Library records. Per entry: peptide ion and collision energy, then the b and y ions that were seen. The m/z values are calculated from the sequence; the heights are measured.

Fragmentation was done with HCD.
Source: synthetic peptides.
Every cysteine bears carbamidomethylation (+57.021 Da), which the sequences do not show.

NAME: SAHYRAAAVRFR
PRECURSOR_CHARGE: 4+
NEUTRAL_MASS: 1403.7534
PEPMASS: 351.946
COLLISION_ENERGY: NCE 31
# M/Z;Abund;annotation
159.076;5;b(2)
175.119;29;y(1)
296.135;2;b(3)
308.154;2;b(5)++
316.195;6;y(8)+++
322.187;6;y(2)
324.701;2;y(5)++
360.219;6;y(6)++
370.549;61;y(9)+++
379.191;1;b(7)++
395.738;12;y(7)++
410.888;30;b(11)+++
414.709;2;b(8)++
416.235;100;y(10)+++
439.914;52;y(11)+++
555.320;5;y(9)++
615.828;2;b(11)++
//

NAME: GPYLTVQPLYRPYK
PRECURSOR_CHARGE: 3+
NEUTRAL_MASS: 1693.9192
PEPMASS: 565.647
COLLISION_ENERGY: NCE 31
# M/Z;Abund;annotation
147.113;6;y(1)
155.081;53;b(2)
318.145;38;b(3)
407.229;5;y(3)
431.229;5;b(4)
468.769;25;y(7)++
532.277;4;b(5)
532.798;7;y(8)++
563.330;6;y(4)
582.332;9;y(9)++
631.345;3;b(6)
632.856;37;y(10)++
689.398;29;y(11)++
726.393;14;y(5)
759.404;2;b(7)
770.930;23;y(12)++
839.477;7;y(6)
936.530;100;y(7)
1064.589;17;y(8)
1163.657;4;y(9)
1264.705;3;y(10)
//

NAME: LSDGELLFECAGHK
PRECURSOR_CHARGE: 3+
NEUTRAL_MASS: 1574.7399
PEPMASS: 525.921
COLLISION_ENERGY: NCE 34
# M/Z;Abund;annotation
147.113;34;y(1)
201.123;22;b(2)
284.172;13;y(2)
316.150;4;b(3)
341.193;15;y(3)
373.172;2;b(4)
412.230;15;y(4)
424.690;5;y(7)++
481.232;4;y(8)++
502.214;17;b(5)
537.774;4;y(9)++
572.261;30;y(5)
615.298;11;b(6)
630.806;2;y(11)++
701.304;44;y(6)
731.835;3;y(13)++
848.372;100;y(7)
961.456;60;y(8)
1074.540;23;y(9)
1203.583;3;y(10)
1260.604;2;y(11)
//

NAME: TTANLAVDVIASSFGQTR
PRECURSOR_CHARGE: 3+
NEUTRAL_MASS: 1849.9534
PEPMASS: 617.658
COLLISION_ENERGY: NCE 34
# M/Z;Abund;annotation
175.119;13;y(1)
203.103;9;b(2)
274.140;1;b(3)
276.167;6;y(2)
304.661;2;y(5)++
348.177;1;y(6)++
388.183;6;b(4)
404.225;6;y(3)
461.247;50;y(4)
501.267;12;b(5)
572.304;16;b(6)
608.315;47;y(5)
671.372;8;b(7)
695.347;45;y(6)
782.379;93;y(7)
786.399;37;b(8)
853.416;100;y(8)
885.468;20;b(9)
966.500;24;y(9)
998.552;2;b(10)
1065.569;4;y(10)
1180.596;7;y(11)
1279.664;2;y(12)
1350.701;1;y(13)
//

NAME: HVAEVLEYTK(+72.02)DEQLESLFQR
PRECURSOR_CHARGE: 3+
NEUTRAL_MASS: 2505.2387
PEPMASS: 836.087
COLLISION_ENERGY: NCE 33
# M/Z;Abund;annotation
175.119;78;y(1)
219.111;6;b(4)++
237.135;22;b(2)
303.178;22;y(2)
325.187;15;b(6)++
437.214;25;b(4)
450.246;35;y(3)
536.283;27;b(5)
563.330;12;y(4)
649.367;38;b(6)
650.362;72;y(5)
778.409;75;b(7)
779.405;100;y(6)
892.489;63;y(7)
929.447;10;y(14)++
941.473;29;b(8)
1020.547;31;y(8)
1042.520;20;b(9)
1149.590;26;y(9)
1242.636;17;b(10)
1264.617;47;y(10)
1357.663;14;b(11)
1464.733;15;y(11)
1565.781;10;y(12)
//

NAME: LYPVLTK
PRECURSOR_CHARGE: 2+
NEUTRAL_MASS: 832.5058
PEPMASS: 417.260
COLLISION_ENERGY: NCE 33
# M/Z;Abund;annotation
147.113;33;y(1)
248.160;55;y(2)
277.155;9;b(2)
279.186;24;y(5)++
361.245;67;y(3)
460.313;24;y(4)
473.276;3;b(4)
557.366;100;y(5)
//